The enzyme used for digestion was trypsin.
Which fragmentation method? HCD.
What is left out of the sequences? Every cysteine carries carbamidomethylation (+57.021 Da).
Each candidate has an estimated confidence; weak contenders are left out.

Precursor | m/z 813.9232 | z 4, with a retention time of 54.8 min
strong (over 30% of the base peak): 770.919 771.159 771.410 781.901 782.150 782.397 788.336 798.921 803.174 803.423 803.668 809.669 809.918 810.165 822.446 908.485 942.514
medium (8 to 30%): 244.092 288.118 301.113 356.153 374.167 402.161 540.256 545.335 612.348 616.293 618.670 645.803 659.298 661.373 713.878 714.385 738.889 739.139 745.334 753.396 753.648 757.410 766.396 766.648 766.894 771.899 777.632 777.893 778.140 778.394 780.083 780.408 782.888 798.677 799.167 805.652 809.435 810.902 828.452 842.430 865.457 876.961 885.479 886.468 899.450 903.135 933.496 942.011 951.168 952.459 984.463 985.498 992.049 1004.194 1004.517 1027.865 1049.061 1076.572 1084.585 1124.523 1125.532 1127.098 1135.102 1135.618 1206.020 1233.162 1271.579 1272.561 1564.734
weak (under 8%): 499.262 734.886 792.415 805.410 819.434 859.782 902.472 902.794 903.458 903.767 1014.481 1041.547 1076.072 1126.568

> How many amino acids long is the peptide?
Peptide length = 28 residues.

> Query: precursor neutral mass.
Subtract 1.00728 from the m/z and multiply the result by 4: 3251.664 Da.

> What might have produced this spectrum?
(+43.01)-EAGTKEEPVTADVINPMALRQREELREK
Confidence: 99%

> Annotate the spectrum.
244.09 is b2, 288.12 is internal TAD, 301.11 is b3, 374.17 is a4, 402.16 is b4, 545.34 is y4, 659.30 is b6, 661.37 is y16(3+), 738.89 is y25(4+), 739.14 is y25(4+) isotope, 770.92 is y12-H2O(2+), 771.41 is y12-NH3(2+), 788.34 is b7, 803.42 is y6, 809.67 is precursor-NH3(4+), 809.92 is precursor-NH3(4+) isotope, 810.17 is precursor-NH3(4+) 2nd isotope, 819.43 is y13-H2O(2+), 822.45 is y21(3+), 828.45 is y13(2+), 865.46 is y22(3+), 876.96 is y14-NH3(2+), 885.48 is y14(2+), 903.46 is b24(3+), 908.49 is y23(3+), 933.50 is y15-NH3(2+), 942.01 is y15(2+), 942.51 is y7-NH3, 951.17 is y24(3+), 984.46 is b9, 1049.06 is y17(2+), 1076.07 is y18-NH3(2+), 1076.57 is y18-NH3(2+) isotope, 1084.59 is y18(2+), 1135.10 is y19(2+), 1233.16 is y21(2+), 1271.58 is b12